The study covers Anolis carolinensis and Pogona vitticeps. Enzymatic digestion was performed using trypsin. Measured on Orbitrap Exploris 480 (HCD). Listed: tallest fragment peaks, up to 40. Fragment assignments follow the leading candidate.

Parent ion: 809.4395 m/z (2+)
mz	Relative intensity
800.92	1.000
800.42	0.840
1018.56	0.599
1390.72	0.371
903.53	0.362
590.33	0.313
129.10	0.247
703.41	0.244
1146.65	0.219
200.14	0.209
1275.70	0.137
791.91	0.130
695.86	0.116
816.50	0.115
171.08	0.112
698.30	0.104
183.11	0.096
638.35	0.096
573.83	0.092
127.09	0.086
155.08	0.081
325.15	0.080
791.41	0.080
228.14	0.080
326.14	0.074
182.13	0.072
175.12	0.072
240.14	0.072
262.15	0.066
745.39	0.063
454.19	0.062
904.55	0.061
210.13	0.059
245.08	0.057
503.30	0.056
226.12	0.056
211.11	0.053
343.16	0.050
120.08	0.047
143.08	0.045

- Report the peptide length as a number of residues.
  A total of 14 residues.

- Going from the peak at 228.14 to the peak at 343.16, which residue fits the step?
  A residue mass of 115.03, that of aspartate (D), matches the observed gap of 115.02.

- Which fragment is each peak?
  * 175.12 = y1
* 262.15 = y2
* 590.33 = y5
* 703.41 = y6
* 816.50 = y7
* 903.53 = y8
* 1018.56 = y9
* 1146.65 = y10
* 573.83 = y10^2+
* 1275.70 = y11
* 638.35 = y11^2+
* 1390.72 = y12
* 695.86 = y12^2+
* 745.39 = y13^2+
* 228.14 = b2
* 343.16 = b3
* 210.13 = b2-H2O
* 211.11 = b2-NH3
* 325.15 = b3-H2O
* 326.14 = b3-NH3
* 454.19 = b4-H2O
* 698.30 = b6-NH3
* 200.14 = a2
* 800.42 = parent-H2O^2+
* 800.92 = parent-NH3^2+
* 245.08 = internal-DE

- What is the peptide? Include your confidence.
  {"QVDEKDSLISQLSR": 0.90}